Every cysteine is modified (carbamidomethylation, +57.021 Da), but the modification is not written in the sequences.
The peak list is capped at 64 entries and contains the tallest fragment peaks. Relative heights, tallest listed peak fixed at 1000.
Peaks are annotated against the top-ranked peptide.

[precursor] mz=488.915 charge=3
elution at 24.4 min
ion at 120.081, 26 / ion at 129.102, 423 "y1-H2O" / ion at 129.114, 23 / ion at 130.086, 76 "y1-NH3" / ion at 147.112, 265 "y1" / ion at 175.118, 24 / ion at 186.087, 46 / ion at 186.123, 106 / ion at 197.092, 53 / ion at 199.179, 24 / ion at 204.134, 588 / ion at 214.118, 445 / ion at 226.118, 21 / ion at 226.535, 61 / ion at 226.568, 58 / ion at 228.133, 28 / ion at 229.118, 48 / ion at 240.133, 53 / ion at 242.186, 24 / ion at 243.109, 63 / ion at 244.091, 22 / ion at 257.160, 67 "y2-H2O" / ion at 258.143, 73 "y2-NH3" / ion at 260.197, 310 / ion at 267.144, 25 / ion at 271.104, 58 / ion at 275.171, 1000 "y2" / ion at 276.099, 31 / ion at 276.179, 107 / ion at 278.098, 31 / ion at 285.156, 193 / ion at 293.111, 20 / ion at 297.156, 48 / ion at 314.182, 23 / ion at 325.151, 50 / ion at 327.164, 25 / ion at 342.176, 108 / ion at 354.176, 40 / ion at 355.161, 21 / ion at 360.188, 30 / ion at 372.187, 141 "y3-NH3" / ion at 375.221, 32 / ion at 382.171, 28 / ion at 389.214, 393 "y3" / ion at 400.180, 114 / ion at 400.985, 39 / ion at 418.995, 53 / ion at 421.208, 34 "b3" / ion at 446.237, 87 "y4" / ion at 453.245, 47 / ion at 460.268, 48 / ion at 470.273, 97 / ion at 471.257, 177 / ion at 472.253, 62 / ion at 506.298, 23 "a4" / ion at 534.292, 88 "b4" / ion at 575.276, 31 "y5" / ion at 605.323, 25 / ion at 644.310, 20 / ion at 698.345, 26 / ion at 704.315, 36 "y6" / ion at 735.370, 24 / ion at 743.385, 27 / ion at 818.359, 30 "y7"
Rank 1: KYEIINEEGNQK
Confidence: firm
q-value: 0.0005 | Protein match: Cellobiose phosphorylase (Ferpe_0439, H9UAN6) | Location: 796-807 | Protein's organism: Fervidobacterium pennivorans | Observed mass: 1463.723 Da

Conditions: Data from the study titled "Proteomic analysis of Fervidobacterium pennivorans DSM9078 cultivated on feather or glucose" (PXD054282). This one is from Fervidobacterium pennivorans DSM 9078. Recorded for this sample: strain: DSM 9078; genome: CP003260. Proteins were subjected to digestion with trypsin. Acquired on Orbitrap Exploris 480.